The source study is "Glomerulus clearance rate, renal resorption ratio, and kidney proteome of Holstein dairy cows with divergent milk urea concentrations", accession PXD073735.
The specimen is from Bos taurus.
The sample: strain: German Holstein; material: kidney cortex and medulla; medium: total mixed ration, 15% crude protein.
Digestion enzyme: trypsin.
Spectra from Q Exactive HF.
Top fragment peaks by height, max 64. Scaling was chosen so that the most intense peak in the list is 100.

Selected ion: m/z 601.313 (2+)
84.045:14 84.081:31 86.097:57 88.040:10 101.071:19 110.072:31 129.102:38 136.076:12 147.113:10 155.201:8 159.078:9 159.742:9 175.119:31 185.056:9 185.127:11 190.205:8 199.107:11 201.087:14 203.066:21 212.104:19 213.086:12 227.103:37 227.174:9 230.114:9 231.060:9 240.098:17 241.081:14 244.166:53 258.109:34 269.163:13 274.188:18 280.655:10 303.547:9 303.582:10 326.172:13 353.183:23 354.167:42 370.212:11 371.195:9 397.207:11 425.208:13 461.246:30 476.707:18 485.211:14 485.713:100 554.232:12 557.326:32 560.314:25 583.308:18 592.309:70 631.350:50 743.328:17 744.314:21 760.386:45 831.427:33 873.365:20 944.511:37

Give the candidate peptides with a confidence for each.
QELAEAVASQR - 99%

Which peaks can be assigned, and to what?
y1 175.12, y4 461.25, y5 560.31, y6 631.35, y7 760.39, y8 831.43, y9 944.51, b2 258.11, b3 371.20, b2-H2O 240.10, b2-NH3 241.08, b3-H2O 353.18, b3-NH3 354.17, b4-NH3 425.21, a1 101.07, a2 230.11, precursor-H2O^2 592.31, internal AS 159.08, internal LA 185.13, internal AE 201.09, imm(E-H2O) 84.05, imm(L/I) 86.10

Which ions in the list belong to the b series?
b2 and b3.

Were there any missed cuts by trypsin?
It has none.

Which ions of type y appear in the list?
y1, y4, y5, y6, y7, y8 and y9.